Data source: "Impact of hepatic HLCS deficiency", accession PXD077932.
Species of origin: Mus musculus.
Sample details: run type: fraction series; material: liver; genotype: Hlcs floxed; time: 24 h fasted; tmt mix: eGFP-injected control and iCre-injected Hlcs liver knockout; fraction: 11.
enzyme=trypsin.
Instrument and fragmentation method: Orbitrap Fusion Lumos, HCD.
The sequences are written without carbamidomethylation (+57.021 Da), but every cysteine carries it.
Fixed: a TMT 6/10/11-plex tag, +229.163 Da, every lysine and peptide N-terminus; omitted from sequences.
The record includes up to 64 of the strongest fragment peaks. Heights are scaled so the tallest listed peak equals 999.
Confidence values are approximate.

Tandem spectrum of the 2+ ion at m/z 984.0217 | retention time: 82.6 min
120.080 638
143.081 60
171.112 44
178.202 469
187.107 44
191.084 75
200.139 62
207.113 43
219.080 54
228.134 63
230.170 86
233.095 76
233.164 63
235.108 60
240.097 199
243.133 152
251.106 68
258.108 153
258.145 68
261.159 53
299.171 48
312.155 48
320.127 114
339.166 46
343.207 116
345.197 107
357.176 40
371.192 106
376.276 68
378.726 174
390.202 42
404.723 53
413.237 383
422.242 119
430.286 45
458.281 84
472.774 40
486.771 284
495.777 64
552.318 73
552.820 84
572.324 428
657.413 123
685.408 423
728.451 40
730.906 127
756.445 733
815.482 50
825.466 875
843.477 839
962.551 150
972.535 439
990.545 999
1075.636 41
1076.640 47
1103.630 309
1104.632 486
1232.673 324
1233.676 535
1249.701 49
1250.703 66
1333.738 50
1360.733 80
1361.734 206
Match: DINLASFIEQVAVSMT (99%)
Modified residues: only the fixed ones | Chemical formula: C84[13C]4H144N19[15N]O28S | Theoretical neutral mass: 1966.0284 Da | Precursor mass error: +0.2 ppm | Share of listed intensity explained: 71% | Protein match: Pterin-4-alpha-carbinolamine dehydratase (Pcbd1, P61458) | Residues: 89-104 | Species: Mus musculus | Stretches of unproven order: V11-S14, M15-T16
Assigned peaks:
* 251.11 = y(2)
* 345.20 = b(1)
* 458.28 = b(2)
* 572.32 = b(3)
* 685.41 = b(4)
* 756.45 = b(5)
* 843.48 = b(6)
* 990.55 = b(7)
* 1103.63 = b(8)
* 1232.67 = b(9)
* 1360.73 = b(10)
* 233.10 = y(2)-H2O
* 320.13 = y(3)-H2O
* 825.47 = b(6)-H2O
* 972.54 = b(7)-H2O
* 430.29 = a(2)
* 657.41 = a(4)
* 728.45 = a(5)
* 815.48 = a(6)
* 962.55 = a(7)
* 1075.64 = a(8)
* 171.11 = int(VA)
* 187.11 = int(VS)
* 191.08 = int(SM-CO)
* 200.14 = int(IN-CO)
* 207.11 = int(SF-CO)
* 219.08 = int(SM)
* 228.13 = int(IN)
* 233.16 = int(FI-CO)
* 235.11 = int(SF)
* 240.10 = int(EQ-H2O)
* 243.13 = int(IE)
* 258.11 = int(EQ)
* 258.15 = int(AVS)
* 261.16 = int(FI)
* 299.17 = int(NLA)
* 339.17 = int(EQV-H2O)
* 357.18 = int(EQV)
* 371.19 = int(IEQ)
* 390.20 = int(FIE)
* 120.08 = imm(F)
* 230.17 = intact tag
* 1076.64 = a(8) 13C